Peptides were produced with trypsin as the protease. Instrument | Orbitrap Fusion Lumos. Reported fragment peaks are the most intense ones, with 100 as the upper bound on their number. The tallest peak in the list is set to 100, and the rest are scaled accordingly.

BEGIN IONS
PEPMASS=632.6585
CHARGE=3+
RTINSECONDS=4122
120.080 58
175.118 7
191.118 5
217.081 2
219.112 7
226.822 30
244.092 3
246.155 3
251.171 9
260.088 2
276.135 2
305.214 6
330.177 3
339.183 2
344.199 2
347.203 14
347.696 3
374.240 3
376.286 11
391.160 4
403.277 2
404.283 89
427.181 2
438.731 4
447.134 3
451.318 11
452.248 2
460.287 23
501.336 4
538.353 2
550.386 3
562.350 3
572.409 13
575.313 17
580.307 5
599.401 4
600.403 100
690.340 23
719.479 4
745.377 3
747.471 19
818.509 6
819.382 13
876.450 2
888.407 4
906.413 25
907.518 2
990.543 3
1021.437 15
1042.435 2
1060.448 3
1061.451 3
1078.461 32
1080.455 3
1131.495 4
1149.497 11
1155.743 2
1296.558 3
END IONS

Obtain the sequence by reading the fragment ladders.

Given a precursor m/z of 632.6585 and a charge of 3+, the neutral mass equals 1894.954 Da.

y-ion series, C-terminus onward, starting at 19.018 (water plus a proton):
y1 175.118: +156.100 = R
y2 246.155: +71.037 = A
y3 347.203: +101.048 = T
y4 460.287: +113.084 = L/I
y5 575.313: +115.026 = D
y6 690.340: +115.027 = D
y7 819.382: +129.042 = E
y8 906.413: +87.031 = S
y9 1021.437: +115.024 = D
y10 1078.461: +57.024 = G
y11 1149.497: +71.036 = A
y12 1296.558: +147.061 = F
Subtracting the last y ion from MH+: 599.40 = an unresolved gap

b ladder from the N-terminus, baseline proton = 1.007:
b1 404.283: +403.276 = V with the terminal +304.21
b2 501.336: +97.053 = P
b3 600.403: +99.067 = V
b4 747.471: +147.068 = F
b5 818.509: +71.038 = A

Assigned peptide (+304.21)-VPVFAGDSEDDITAR, theoretical mass 1894.960 Da. The masses do not tell L from I, so that choice is not read from the ladders.

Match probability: 0.99
Marked peaks: 120.080: imm F, 175.118: y1, 191.118: internal FA-CO, 217.081: internal SE, 219.112: internal FA, 244.092: internal AGD, 246.155: y2, 260.088: internal GDS, 276.135: internal FAG, 305.214: whole tag, 330.177: y3-NH3, 347.203: y3, 376.286: a1, 391.160: internal FAGD, 404.283: b1, 447.134: internal DSED, 460.287: y4, 501.336: b2, 572.409: a3, 575.313: y5, 600.403: b3, 690.340: y6, 719.479: a4, 747.471: b4, 818.509: b5, 819.382: y7, 888.407: y8-H2O, 906.413: y8, 1021.437: y9, 1060.448: y10-H2O, 1061.451: y10-H2O isotope, 1078.461: y10, 1131.495: y11-H2O, 1149.497: y11, 1296.558: y12